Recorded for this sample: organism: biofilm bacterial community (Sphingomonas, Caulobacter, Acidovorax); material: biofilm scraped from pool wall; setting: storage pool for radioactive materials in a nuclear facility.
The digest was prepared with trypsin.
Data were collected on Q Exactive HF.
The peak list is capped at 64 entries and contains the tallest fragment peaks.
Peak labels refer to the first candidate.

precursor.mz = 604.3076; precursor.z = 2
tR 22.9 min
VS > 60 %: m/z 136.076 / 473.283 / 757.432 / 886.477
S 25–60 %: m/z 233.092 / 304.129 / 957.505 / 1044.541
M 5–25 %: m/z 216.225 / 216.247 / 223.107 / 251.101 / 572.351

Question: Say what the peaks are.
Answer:
imm(Y) 136.076
a2 223.107
b2-H2O 233.092
b2 251.101
b3-H2O 304.129
y4 473.283
y5 572.351
y7 757.432
y8 886.477
y9 957.505
y10 1044.541

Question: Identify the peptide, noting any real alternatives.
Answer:
- YSAEGQVGIQR | firm

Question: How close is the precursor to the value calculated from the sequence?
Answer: +1.1 ppm, based on a calculated m/z of 604.3069.

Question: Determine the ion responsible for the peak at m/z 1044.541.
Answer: The ion at m/z 1044.541 is y10, corresponding to the last 10 residues (SAEGQVGIQR), charge 1+.